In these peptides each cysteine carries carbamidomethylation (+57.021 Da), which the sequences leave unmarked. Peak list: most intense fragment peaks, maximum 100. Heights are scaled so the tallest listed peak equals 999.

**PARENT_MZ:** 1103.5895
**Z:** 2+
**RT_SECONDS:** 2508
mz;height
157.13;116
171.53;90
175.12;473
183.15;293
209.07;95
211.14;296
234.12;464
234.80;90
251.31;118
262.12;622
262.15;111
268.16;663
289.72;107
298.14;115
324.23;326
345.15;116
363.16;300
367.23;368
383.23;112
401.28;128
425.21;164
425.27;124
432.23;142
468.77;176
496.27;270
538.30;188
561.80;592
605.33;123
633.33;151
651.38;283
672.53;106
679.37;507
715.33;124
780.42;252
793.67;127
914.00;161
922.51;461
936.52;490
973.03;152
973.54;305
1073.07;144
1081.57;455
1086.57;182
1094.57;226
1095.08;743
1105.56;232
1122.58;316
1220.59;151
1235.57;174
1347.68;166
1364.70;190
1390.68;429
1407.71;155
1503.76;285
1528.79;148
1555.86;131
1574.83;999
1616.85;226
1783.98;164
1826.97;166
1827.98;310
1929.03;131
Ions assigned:
mz,ion
175.12,y1
262.15,y2
425.21,y3
538.30,y4
651.38,y5
780.42,y6
936.52,y7
1122.58,y9
561.80,y9^2
1407.71,y12
922.51,y16^2
262.12,b2
363.16,b3
1105.56,y9-17
1220.59,y10-17
1390.68,y12-17
1503.76,y13-17
1616.85,y14-17
1826.97,y16-17
914.00,y16-17^2
345.15,b3-18
234.12,a2
1095.08,precursor-17^2
183.15,internal-PI-28
211.14,internal-PI
324.23,internal-PIL
425.27,internal-TPIL
1827.98,y16-17 M+1
Peptide call: NFTPILIGLDADREIIYSR
Confidence: 99%
Other possibilities: nothing close
Modified residues: none
Molecular formula: C100H160N26O30
Calculated monoisotopic mass: 2205.1794 Da
Error: -6.8 ppm
Matched intensity: 54%
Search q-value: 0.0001
Species: Flavobacterium johnsoniae
Residues the ladder does not order: N1-F2, P4-I7, G8-D10, A11-D12

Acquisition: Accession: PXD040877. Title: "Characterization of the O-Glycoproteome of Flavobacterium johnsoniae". The sample was obtained from Flavobacterium johnsoniae UW101. Recorded for this sample: strain: UW101; material: soluble fraction; extract: SDS-PAGE gel bands, trypsin digest. The digestion used trypsin. Data were collected on Orbitrap Fusion Lumos.